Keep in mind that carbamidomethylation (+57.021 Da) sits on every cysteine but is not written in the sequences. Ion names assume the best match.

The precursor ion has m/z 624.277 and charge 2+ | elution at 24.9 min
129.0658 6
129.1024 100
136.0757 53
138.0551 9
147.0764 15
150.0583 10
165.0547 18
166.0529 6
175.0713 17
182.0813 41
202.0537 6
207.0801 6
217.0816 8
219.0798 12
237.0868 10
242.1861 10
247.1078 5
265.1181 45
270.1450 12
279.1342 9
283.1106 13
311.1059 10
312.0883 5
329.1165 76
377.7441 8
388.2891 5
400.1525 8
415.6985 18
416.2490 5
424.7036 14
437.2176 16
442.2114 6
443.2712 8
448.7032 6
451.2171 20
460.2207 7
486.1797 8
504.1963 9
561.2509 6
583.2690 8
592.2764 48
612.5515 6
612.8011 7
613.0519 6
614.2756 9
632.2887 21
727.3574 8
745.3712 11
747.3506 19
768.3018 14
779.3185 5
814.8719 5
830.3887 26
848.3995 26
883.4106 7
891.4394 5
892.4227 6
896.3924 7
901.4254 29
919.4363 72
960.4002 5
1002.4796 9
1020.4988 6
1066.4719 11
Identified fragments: {"y_1": 182.0813, "y_2": 329.1165, "y_3": 400.1525, "y_8": 960.4002, "b_2": 175.0713, "b_4": 416.2490, "b_7": 747.3506, "b_8": 848.3995, "b_8(2+)": 424.7036, "b_9": 919.4363, "b_9(2+)": 460.2207, "b_10": 1066.4719, "y_2-CH4SO": 265.1181, "y_2-H2O": 311.1059, "y_7-CH4SO": 768.3018, "b_3-H2O": 270.1450, "b_8-H2O": 830.3887, "b_8-H2O(2+)": 415.6985, "b_9-H2O": 901.4254, "b_9-H2O(2+)": 451.2171, "b_10-CH4SO": 1002.4796, "a_2": 147.0764, "a_9": 891.4394, "precursor-CH4SO(2+)": 592.2764, "internal SE": 217.0816, "internal AM[+15.9949]": 219.0798, "internal LK": 242.1861, "immonium Y": 136.0757}
Suggested sequence: SSLKSEDTAM[+15.9949]Y
How sure: secure
PTMs: oxidation on M10
Monoisotopic mass: 1246.5387 Da
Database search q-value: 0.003
Precursor neutral mass: 1246.539 Da
Residues whose order the peaks leave open: S5-D7

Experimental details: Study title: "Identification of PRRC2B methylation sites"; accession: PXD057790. The biological material was derived from Homo sapiens. Experimental condition: strain: HEK 293T; extract: chymotrypsin digest. The proteins had been digested by chymotrypsin. These are HCD spectra acquired on Q Exactive.